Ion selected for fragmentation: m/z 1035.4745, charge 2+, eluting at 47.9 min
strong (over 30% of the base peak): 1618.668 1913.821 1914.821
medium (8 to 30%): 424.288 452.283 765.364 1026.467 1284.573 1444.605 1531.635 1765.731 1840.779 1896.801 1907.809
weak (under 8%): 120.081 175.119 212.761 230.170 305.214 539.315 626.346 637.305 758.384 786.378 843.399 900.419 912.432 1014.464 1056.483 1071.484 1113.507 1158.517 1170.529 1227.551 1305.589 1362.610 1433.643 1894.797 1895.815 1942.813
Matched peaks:
imm. F: 120.081
y(1)+: 175.119
whole tag: 305.214
a(1)+: 424.288
b(1)+: 452.283
b(2)+: 539.315
b(3)+: 626.346
y(7)+: 637.305
a(4)+: 758.384
y(9)+: 765.364
b(4)+: 786.378
b(5)+: 843.399
b(6)+: 900.419
y(10)+: 912.432
b(8)+: 1014.464
parent-H2O++: 1026.467
y(12)+: 1056.483
b(9)+: 1071.484
y(13)+: 1113.507
b(10)+: 1158.517
y(14)+: 1170.529
y(15)+: 1227.551
y(16)+: 1284.573
b(11)+: 1305.589
b(12)+: 1362.610
b(13)+: 1433.643
y(17)+: 1444.605
y(18)+: 1531.635
y(19)+: 1618.668
b(19)+: 1895.815
Leading candidate: (tmtpro)-FSSC(cam)GGGGGSFGAGGGFGSR
Assignment confidence: firm
Precursor mass error: -0.1 ppm

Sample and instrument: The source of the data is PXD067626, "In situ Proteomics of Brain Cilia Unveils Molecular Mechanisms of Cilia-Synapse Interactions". The sample comes from Mus musculus. Sample conditions: extract: streptavidin-enriched biotinylated proteins; fraction: fraction 10. The peptides result from digestion with trypsin. Fragmentation mode: HCD.